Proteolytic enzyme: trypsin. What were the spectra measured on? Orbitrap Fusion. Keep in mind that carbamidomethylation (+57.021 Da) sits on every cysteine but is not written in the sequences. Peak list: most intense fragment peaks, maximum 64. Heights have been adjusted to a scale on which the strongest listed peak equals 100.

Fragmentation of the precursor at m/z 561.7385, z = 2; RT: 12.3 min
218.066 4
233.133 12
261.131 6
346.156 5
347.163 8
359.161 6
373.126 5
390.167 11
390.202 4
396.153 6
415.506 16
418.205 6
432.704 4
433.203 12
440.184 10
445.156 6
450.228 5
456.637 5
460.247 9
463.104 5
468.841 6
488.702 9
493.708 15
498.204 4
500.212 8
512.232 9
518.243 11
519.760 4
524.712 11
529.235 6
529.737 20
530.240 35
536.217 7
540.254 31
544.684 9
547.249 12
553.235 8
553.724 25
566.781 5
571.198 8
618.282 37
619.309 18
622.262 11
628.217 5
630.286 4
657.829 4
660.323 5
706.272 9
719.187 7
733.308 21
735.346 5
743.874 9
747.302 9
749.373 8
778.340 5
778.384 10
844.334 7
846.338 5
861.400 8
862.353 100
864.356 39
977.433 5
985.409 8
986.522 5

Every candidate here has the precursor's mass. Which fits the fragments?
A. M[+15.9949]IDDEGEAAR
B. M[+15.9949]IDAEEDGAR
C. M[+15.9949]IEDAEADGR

Which one? C, M[+15.9949]IEDAEADGR. Matched ions (b and y): 2 for A, 4 for B and 8 for C.

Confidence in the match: 99%
Identified fragments: y3 347.163, y4 418.205, y5 547.249, y6 618.282, y7 733.308, y8 862.353, b2 261.131, b3 390.167, y5-H2O 529.235, y8-H2O 844.334, b5-CH4SO 512.232, a2 233.133, precursor-CH4SO(2+) 529.737, precursor-NH3(2+) 553.235, internal-EDAE 445.156